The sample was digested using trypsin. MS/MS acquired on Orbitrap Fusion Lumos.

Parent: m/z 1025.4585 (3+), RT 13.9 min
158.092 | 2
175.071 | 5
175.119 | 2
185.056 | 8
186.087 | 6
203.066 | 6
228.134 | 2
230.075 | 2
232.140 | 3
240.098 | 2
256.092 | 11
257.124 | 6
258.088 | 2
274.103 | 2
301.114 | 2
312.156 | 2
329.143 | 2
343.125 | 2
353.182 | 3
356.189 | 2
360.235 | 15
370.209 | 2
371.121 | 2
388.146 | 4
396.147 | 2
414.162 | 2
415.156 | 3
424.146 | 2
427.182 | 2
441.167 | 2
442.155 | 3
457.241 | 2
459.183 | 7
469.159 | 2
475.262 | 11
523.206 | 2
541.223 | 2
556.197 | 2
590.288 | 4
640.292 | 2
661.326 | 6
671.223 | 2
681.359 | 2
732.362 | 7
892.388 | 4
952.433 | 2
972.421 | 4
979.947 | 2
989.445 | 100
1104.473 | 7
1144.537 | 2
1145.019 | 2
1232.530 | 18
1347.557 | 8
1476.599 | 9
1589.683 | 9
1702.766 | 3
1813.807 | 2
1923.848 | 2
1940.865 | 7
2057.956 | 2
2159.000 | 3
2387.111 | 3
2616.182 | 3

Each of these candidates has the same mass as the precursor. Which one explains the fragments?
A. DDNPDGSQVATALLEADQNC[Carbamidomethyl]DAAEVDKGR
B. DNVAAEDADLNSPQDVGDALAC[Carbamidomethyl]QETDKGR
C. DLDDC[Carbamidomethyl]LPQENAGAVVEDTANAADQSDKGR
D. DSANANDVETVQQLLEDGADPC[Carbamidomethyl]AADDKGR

(D)

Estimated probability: 99%
Ion assignments: 158.092 [y1-NH3], 175.071 [a2], 175.119 [y1], 185.056 [b2-H2O], 186.087 [internal AN], 203.066 [b2], 228.134 [internal VQ], 230.075 [internal ND], 232.140 [y2], 256.092 [b3-H2O], 257.124 [internal QQ], 258.088 [internal PC[Carbamidomethyl]], 274.103 [b3], 301.114 [internal AND], 329.143 [internal NDV], 360.235 [y3], 370.209 [internal QQL], 371.121 [b4-NH3], 388.146 [b4], 415.156 [internal NAND], 441.167 [b5-H2O], 442.155 [b5-NH3], 457.241 [internal TVQQ], 459.183 [b5], 475.262 [y4], 556.197 [b6-NH3], 590.288 [y5], 661.326 [y6], 671.223 [b7-NH3], 732.362 [y7], 892.388 [y8], 972.421 [y9-NH3], 979.947 [y18++], 989.445 [y9], 1104.473 [y10], 1232.530 [y12], 1347.557 [y13], 1476.599 [y14], 1589.683 [y15], 1702.766 [y16], 1813.807 [y17-NH3], 1940.865 [y18-H2O], 2057.956 [y19], 2159.000 [y20], 2387.111 [y22], 2616.182 [y24]